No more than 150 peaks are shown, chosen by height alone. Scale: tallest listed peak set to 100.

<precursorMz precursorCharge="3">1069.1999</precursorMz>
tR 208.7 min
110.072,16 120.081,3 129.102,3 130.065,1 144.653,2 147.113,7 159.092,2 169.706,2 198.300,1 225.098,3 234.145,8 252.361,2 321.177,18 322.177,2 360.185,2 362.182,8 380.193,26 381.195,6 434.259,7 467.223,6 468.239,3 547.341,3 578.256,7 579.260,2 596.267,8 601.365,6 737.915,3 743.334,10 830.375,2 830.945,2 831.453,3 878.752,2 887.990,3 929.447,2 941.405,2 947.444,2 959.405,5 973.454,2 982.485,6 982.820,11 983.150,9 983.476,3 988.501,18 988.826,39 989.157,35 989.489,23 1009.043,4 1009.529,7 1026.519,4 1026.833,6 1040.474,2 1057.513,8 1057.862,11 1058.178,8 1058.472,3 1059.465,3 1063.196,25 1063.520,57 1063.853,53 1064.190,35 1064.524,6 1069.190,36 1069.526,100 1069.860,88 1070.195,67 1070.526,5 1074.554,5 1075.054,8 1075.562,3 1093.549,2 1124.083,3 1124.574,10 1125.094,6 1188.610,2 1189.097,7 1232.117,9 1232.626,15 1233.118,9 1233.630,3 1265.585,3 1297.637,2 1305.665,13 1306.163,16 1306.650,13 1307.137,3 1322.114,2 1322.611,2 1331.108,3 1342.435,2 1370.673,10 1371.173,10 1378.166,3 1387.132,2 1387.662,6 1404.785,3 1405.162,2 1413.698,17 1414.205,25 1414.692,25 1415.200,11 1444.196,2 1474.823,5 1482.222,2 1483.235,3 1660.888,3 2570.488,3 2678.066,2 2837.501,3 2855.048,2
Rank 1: ELHSEFSEVMNEIWASDQIRSAVLISSK (99%)
PTMs: none | Monoisotopic mass: 3204.5761 Da | Precursor error: +0.5 ppm | Explained intensity: 69% | Protein: Trifunctional enzyme subunit alpha, mitochondrial (HADHA, P40939) | Protein positions: 67-94 | Organism: Homo sapiens | Observed mass: 3204.578 Da
Fragment matches:
110.07  imm. H
120.08  imm. F
129.10  y1-H2O
147.11  y1
159.09  imm. W
225.10  int HS
234.15  y2
321.18  y3
322.18  y3 isotope
362.18  b3-H2O
380.19  b3
381.20  b3 isotope
434.26  y4
467.22  b4
547.34  y5
578.26  b5-H2O
579.26  b5-H2O isotope
596.27  b5
601.37  y11^2
737.92  y14^2
743.33  b6
830.38  b7
830.95  y15^2
831.45  y15^2 isotope
941.41  b8-H2O
959.41  b8
1009.04  y18^2
1040.47  b9-H2O
1058.47  b9
1063.20  parent-H2O^3
1063.52  parent-NH3^3
1063.85  parent-NH3^3 isotope
1064.19  parent-NH3^3 2nd isotope
1064.52  parent-NH3^3 3rd isotope
1069.19  parent^3
1069.53  parent^3 isotope
1069.86  parent^3 2nd isotope
1070.20  parent^3 3rd isotope
1074.55  y19^2
1075.05  y19^2 isotope
1075.56  y19^2 2nd isotope
1124.08  y20^2
1188.61  y21^2
1232.12  y22^2
1232.63  y22^2 isotope
1233.12  y22^2 2nd isotope
1233.63  y22^2 3rd isotope
1305.67  y23^2
1306.16  y23^2 isotope
1378.17  b24-NH3^2
1405.16  y25-NH3^2
1413.70  y25^2
1414.21  y25^2 isotope
1474.82  y14
1482.22  y26^2
1660.89  y15

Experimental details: The specimen is from Homo sapiens. Proteolysis was carried out with trypsin. Tandem mass spectra were obtained by HCD.